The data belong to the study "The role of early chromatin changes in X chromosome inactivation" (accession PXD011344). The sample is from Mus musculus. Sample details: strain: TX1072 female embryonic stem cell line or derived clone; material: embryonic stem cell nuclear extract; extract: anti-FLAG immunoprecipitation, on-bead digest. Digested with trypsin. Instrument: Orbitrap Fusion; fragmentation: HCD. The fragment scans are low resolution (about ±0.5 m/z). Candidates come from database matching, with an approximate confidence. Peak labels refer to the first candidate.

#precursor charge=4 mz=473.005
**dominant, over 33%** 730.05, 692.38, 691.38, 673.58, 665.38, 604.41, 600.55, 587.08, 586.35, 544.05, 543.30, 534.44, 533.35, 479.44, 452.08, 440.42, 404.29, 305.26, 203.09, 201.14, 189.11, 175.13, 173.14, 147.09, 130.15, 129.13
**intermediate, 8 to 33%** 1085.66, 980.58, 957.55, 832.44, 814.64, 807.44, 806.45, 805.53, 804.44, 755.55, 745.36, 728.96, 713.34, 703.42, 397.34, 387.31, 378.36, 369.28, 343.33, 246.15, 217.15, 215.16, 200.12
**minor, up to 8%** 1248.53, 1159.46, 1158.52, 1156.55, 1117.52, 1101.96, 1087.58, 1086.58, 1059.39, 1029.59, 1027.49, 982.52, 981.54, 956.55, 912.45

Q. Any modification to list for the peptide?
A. No modifications to list.

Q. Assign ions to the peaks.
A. y(1)+ +K = 147.09, y(3)+ +SA = 305.26, y(4)+ +V = 404.29, y(5)+ +E = 533.35, y(6)+ +A = 604.41, y(7)+ +S = 691.38, y(8)+ +I = 804.44, b(8)+ = 956.55, b(9)+ +E = 1085.66, b(9)++ = 543.30, y(1)-H2O+ = 129.13, y(4)-NH3+ = 387.31, b(9)-H2O++ = 534.44, y(2)-H2O+ or b(3)++ = 200.12, y(7)+ 13C = 692.38, b(9)+ 13C = 1086.58

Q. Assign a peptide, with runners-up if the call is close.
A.
1) KRLAETQEEISAEVSAK 0.99

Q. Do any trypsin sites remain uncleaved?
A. 2, on the C-terminal side of K1 and R2.